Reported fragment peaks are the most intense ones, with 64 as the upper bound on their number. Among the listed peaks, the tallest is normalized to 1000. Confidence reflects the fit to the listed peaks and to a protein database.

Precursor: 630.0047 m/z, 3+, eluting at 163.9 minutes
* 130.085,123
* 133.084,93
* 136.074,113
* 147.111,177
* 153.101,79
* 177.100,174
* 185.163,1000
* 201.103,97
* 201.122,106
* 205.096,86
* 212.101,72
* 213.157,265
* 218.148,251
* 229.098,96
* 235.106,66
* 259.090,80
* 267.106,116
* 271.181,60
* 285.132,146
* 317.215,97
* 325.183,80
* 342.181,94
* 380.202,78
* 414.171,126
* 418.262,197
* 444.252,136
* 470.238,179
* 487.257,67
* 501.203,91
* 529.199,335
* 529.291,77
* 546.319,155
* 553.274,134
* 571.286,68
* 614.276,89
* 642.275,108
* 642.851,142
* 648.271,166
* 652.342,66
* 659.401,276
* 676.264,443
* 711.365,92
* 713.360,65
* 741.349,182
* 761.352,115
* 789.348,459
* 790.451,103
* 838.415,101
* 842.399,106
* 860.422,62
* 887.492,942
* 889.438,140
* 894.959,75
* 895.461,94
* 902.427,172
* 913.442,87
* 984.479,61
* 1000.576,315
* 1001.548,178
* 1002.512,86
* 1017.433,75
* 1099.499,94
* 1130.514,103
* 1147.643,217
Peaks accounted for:
mz,ion
130.085,y1-NH3
147.111,y1
185.163,a2
201.103,int. PM-CO
201.122,y2-NH3
213.157,b2
218.148,y2
229.098,int. PM
267.106,int. EH
285.132,int. HF
317.215,y3
342.181,int. LPM
414.171,int. FEH
418.262,y4
444.252,y8++
470.238,int. PMLQ
529.199,int. DFEH
529.291,y5-NH3
546.319,y5
571.286,int. PMLQT
642.851,y11++
659.401,y6
741.349,b6
838.415,y14++
887.492,y8
894.959,y15++
895.461,y15++ isotope
1000.576,y9
1147.643,y10
Sequence: VLDFEHFLPMLQTVAK
Certainty: confident
Mods: none | Calculated mass: 1886.9964 Da | Cleavages seen: 12 of 15 | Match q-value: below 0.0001

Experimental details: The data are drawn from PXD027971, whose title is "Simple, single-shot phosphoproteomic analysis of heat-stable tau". The study's record names Macaca mulatta and Rattus norvegicus. Sample details: material: dorsolateral prefrontal cortex; time: 25.3 years of age; age group: aged; extract: heat-stable fraction, total lysate (unenriched). The sample was digested using trypsin. The mass spectrometer used for acquisition was Q Exactive.